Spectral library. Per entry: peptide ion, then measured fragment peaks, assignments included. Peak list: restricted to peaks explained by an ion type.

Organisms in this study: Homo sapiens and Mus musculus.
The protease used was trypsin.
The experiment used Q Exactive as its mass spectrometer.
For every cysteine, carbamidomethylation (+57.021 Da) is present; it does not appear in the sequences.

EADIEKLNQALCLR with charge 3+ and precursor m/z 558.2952
-----
173.091 [40] [a2]
175.118 [19] [y1]
183.076 [31] [b2-H2O]
201.086 [9] [b2]
201.122 [37] [internal DI-CO]
229.117 [10] [internal DI]
240.133 [34] [internal EK-H2O]
243.132 [5] [internal IE]
258.143 [10] [internal EK]
274.121 [5] [internal LC]
281.161 [5] [y4^2]
288.201 [14] [y2]
298.102 [23] [b3-H2O]
316.112 [6] [b3]
353.217 [5] [internal IEK-H2O]
356.228 [4] [internal KLN]
358.159 [4] [internal DIE]
371.227 [11] [internal IEK]
411.185 [16] [b4-H2O]
431.203 [6] [y3-NH3]
448.231 [72] [y3]
484.286 [5] [internal KLNQ]
485.269 [9] [internal EKLN]
512.256 [9] [b9-H2O^2]
540.226 [9] [b5-H2O]
549.807 [12] [y9-NH3^2]
561.316 [100] [y4]
613.327 [8] [b11^2]
613.835 [15] [y10-H2O^2]
614.329 [26] [y10-NH3^2]
622.840 [34] [y10^2]
632.353 [72] [y5]
670.868 [5] [y11-NH3^2]
679.382 [11] [y11^2]
728.384 [7] [y12-NH3^2]
736.895 [25] [y12^2]
743.385 [8] [y6-NH3]
760.411 [24] [y6]
772.413 [6] [y13^2]
781.406 [13] [b7-H2O]
857.427 [11] [y7-NH3]
874.453 [41] [y7]
895.450 [16] [b8-H2O]
970.510 [10] [y8-NH3]
987.536 [36] [y8]
1115.630 [7] [y9]
-----
How sure: confident

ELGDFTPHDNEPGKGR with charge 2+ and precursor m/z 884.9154
-----
175.119 [9] [y1]
215.138 [12] [a2]
225.123 [6] [b2-H2O]
232.140 [14] [y2]
235.118 [5] [internal PH]
397.171 [15] [b4-H2O]
415.184 [7] [b4]
421.173 [5] [internal GDFT]
505.243 [16] [y9^2]
514.308 [53] [y5]
544.240 [5] [b5-H2O]
545.260 [6] [y10-NH3^2]
553.769 [55] [y10^2]
593.232 [7] [internal PHDNE]
604.292 [8] [y11^2]
604.797 [9] [y11^2 M+1]
643.352 [6] [y6]
645.284 [13] [b6-H2O]
663.297 [9] [b6]
668.823 [5] [y12-H2O^2]
677.830 [12] [y12^2]
678.329 [17] [y12^2 M+1]
757.394 [24] [y7]
763.849 [12] [y14^2]
764.353 [17] [y14^2 M+1]
820.392 [10] [y15^2]
872.419 [20] [y8]
875.908 [44] [prec-H2O^2]
876.409 [85] [prec-NH3^2]
1009.482 [7] [y9]
1089.516 [6] [y10-NH3]
1106.531 [100] [y10]
1207.573 [12] [y11]
1237.509 [5] [b11-H2O]
1238.521 [6] [b11-H2O M+1]
1255.520 [11] [b11]
1354.645 [4] [y12]
1526.699 [5] [y14]
-----
How sure: confident